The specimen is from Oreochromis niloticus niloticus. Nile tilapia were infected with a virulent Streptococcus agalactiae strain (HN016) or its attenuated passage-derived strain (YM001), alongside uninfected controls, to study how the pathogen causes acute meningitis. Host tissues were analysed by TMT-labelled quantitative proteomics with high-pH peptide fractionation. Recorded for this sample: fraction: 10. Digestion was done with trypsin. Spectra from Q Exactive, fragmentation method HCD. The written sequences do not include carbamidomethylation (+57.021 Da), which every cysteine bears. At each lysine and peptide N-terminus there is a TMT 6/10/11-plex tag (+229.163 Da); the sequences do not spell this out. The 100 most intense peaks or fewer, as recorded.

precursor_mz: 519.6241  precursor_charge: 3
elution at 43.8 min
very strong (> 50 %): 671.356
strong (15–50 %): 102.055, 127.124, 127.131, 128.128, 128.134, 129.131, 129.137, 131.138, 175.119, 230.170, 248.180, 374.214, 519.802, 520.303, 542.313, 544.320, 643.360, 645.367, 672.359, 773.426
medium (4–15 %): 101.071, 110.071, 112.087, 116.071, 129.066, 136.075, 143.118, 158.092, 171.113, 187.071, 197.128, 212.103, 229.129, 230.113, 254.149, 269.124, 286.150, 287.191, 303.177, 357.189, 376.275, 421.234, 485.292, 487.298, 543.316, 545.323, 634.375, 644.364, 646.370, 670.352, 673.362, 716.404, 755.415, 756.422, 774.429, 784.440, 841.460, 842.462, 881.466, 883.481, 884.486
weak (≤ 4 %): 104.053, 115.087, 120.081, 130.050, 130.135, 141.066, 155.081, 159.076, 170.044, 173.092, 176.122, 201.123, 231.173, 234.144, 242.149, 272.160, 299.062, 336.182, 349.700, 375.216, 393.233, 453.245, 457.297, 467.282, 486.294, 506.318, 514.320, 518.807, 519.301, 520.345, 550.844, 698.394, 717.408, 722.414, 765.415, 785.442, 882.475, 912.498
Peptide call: GPTGEIGATGLAGAR (very strong, 99%)
Modifications: only the fixed ones | Chemical formula: C63[13C]4H114N19[15N]O22 | Calculated monoisotopic mass: 1555.8521 Da | Precursor error: -1.1 ppm | Explained intensity: 82% | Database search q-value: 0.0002 | Protein: Collagen type I alpha 2 (COL1A2, G9M6I6) | Protein positions: 370-384 | Observed mass: 1555.850 Da | Order taken from the database: P2-T3, G13-A14
Peak annotations: 175.119 -> y_1 +R | 303.177 -> y_3 +GA | 374.214 -> y_4 +A | 487.298 -> y_5 +L | 544.320 -> y_6 +G | 645.367 -> y_7 +T | 716.404 -> y_8 +A | 773.426 -> y_9 +G | 287.191 -> b_1 +G | 485.292 -> b_3 +PT | 542.313 -> b_4 +G | 671.356 -> b_5 +E | 784.440 -> b_6 +I | 841.460 -> b_7 +G | 912.498 -> b_8 +A | 158.092 -> y_1-NH3 | 229.129 -> y_2-NH3 | 286.150 -> y_3-NH3 | 357.189 -> y_4-NH3 | 698.394 -> y_8-H2O | 349.700 -> y_8-H2O 2+ | 755.415 -> y_9-H2O | 467.282 -> b_3-H2O | 457.297 -> a_3 | 514.320 -> a_4 | 643.360 -> a_5 | 101.071 -> int(GA-CO) | 129.066 -> int(GA) | 141.066 -> int(TG-H2O) | 143.118 -> int(IG-CO) | 155.081 -> int(AT-H2O) | 159.076 -> int(TG) | 171.113 -> int(IG) | 173.092 -> int(AT) | 187.071 -> int(GE) | 212.103 -> int(GAT-H2O) | 230.113 -> int(GAT) | 242.149 -> int(IGA) | 254.149 -> int(TGL-H2O) | 272.160 -> int(TGL) | 102.055 -> E immonium | 112.087 -> R-NH3 immonium | 230.170 -> whole tag | 127.124 -> reporter | 127.131 -> reporter | 128.128 -> reporter | 128.134 -> reporter | 129.131 -> reporter | 129.137 -> reporter | 130.135 -> reporter | 131.138 -> reporter | 176.122 -> y_1 isotope | 231.173 -> whole tag isotope | 375.216 -> y_4 isotope | 486.294 -> b_3 isotope | 543.316 -> b_4 isotope | 545.323 -> y_6 isotope | 644.364 -> a_5 isotope | 646.370 -> y_7 isotope | 672.359 -> b_5 isotope | 673.362 -> b_5 2nd isotope | 717.408 -> y_8 isotope | 756.422 -> y_9-H2O isotope | 774.429 -> y_9 isotope | 785.442 -> b_6 isotope | 842.462 -> b_7 isotope